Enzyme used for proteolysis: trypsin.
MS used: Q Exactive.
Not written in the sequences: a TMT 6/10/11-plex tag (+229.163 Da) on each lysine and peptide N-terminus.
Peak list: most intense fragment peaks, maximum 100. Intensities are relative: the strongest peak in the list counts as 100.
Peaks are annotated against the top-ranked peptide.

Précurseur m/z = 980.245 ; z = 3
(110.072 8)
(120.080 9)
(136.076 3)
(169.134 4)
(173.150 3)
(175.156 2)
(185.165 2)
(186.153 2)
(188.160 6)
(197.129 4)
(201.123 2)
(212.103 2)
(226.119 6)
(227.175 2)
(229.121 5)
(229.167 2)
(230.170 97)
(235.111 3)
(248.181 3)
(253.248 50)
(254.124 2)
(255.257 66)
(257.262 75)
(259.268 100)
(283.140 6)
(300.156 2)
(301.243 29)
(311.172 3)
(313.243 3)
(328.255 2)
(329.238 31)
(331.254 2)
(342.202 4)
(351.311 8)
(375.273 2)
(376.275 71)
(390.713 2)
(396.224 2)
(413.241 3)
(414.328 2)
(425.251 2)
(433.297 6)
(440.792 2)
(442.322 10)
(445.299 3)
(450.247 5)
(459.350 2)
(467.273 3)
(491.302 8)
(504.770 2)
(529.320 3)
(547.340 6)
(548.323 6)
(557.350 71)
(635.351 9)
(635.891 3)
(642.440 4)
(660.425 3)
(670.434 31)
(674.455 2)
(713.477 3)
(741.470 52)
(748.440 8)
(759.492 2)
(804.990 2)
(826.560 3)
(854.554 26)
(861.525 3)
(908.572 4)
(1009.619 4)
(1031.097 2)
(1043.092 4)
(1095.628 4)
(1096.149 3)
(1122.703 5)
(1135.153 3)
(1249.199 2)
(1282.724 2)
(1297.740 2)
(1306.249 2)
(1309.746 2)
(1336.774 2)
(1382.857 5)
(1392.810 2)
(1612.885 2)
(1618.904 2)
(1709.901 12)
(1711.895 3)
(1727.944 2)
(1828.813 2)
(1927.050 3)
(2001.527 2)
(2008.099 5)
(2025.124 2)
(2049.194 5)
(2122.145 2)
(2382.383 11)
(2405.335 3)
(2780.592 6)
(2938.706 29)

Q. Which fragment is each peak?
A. {"imm. F": 120.080, "tag ion": 230.170, "internal PGQ": 283.140, "internal DLA": 300.156, "a1+": 301.243, "internal PVN": 311.172, "b1+": 329.238, "internal LDL": 342.202, "y1+": 376.275, "internal PGQL": 396.224, "internal LDLA": 413.241, "a2+": 414.328, "b2+": 442.322, "internal PVNR": 467.273, "y2+": 491.302, "y3+": 548.323, "b3+": 557.350, "y4+": 635.351, "a4+": 642.440, "b4+": 670.434, "a5+": 713.477, "b5+": 741.470, "y5+": 748.440, "a6+": 826.560, "b6+": 854.554, "y6+": 861.525, "b17-NH3++": 1031.097, "y17++": 1043.092, "y8+": 1095.628, "b18++": 1096.149, "y19++": 1135.153, "y21++": 1249.199, "y10+": 1336.774, "y13+": 1618.904, "y20+": 2382.383, "precursor+": 2938.706}

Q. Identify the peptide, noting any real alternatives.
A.
- VLDLAIPVNRPGQLQSFLLSGN[+0.9840]K [almost certain]